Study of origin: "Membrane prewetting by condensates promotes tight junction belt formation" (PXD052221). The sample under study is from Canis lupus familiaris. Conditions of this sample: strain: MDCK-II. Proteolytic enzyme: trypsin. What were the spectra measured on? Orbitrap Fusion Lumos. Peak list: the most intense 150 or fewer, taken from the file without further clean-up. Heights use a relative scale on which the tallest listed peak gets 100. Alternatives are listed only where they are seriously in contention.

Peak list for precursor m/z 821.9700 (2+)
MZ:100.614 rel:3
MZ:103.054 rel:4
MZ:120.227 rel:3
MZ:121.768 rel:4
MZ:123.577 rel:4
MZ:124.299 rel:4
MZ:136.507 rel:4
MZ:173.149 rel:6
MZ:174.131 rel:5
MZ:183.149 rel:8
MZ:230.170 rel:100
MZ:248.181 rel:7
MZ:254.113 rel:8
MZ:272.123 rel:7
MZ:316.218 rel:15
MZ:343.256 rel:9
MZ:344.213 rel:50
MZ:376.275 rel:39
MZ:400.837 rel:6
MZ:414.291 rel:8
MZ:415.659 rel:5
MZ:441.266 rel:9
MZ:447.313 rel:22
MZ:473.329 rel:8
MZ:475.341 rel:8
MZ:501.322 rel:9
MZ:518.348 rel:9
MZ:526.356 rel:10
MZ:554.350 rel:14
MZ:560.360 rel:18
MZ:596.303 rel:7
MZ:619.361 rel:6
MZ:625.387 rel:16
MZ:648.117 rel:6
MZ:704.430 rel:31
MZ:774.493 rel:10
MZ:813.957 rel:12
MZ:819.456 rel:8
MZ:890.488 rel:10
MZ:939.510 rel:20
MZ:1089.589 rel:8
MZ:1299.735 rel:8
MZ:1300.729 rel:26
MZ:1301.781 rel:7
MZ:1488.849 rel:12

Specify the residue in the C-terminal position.
K (lysine).

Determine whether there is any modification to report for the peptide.
Yes, the peptide is modified: a TMT 6/10/11-plex tag on the N-terminus and a TMT 6/10/11-plex tag on K11.

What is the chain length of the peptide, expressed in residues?
Number of residues: 11.

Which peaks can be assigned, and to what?
376.275 is y1 +K(+229.16); 447.313 is y2 +A; 518.348 is y3 +A; 704.430 is y4 +W; 819.456 is y5 +D; 890.488 is y6 +A; 1089.589 is y8 +AQ; 1299.735 is y10 +PL; 344.213 is b1 +(+229.16)-N; 441.266 is b2 +P; 554.350 is b3 +L; 625.387 is b4 +A; 939.510 is b7 +QAD; 501.322 is y3-NH3; 316.218 is a1; 526.356 is a3; 596.303 is internal PLAQAD; 230.170 is intact tag

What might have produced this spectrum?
{"(+229.16)-NPLAQADWAAK(+229.16)": 0.99}

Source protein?
Myosin-9 (MYH9, Q258K2), residues 19 to 29.

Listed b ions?
b1, b2, b3, b4 and b7.

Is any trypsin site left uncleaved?
No, none.